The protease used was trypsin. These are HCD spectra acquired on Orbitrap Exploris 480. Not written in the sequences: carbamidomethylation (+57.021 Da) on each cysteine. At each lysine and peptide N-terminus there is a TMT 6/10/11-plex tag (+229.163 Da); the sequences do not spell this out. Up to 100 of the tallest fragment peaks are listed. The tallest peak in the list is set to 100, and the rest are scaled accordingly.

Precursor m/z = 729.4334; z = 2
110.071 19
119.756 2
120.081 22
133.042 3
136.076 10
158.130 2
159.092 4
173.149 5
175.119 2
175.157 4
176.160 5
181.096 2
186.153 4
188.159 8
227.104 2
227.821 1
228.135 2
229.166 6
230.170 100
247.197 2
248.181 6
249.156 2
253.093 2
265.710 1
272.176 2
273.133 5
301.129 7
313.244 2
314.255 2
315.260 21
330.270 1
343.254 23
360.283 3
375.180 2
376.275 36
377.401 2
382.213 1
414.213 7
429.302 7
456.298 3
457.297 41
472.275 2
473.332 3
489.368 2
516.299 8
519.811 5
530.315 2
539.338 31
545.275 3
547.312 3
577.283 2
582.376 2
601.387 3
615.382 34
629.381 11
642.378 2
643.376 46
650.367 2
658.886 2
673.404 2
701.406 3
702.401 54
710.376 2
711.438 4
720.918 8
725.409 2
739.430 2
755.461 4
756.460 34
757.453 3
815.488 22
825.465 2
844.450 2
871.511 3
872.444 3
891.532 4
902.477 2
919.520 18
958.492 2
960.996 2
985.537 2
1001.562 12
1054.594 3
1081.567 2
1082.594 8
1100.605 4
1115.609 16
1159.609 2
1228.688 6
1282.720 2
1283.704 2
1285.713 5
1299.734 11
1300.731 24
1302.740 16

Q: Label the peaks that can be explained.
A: 136.08 [imm. Y] | 159.09 [imm. W] | 230.17 [intact tag] | 273.13 [int(NW-CO)] | 301.13 [int(NW)] | 315.26 [a(1)] | 343.25 [b(1)] | 376.28 [y(1)] | 414.21 [int(NWI)] | 429.30 [a(2)] | 457.30 [b(2)] | 539.34 [y(2)] | 615.38 [a(3)] | 643.38 [b(3)] | 702.40 [y(3)] | 720.92 [precursor-NH3²⁺] | 739.43 [b(4)-NH3] | 756.46 [b(4)] | 815.49 [y(4)] | 891.53 [a(5)] | 919.52 [b(5)] | 1001.56 [y(5)] | 1054.59 [a(6)] | 1082.59 [b(6)] | 1115.61 [y(6)]

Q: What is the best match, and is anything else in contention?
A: LNWIYYK [99%]

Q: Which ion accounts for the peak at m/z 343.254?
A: Assignment for m/z 343.254: b(1), i.e. the first residue (L), charge 1+.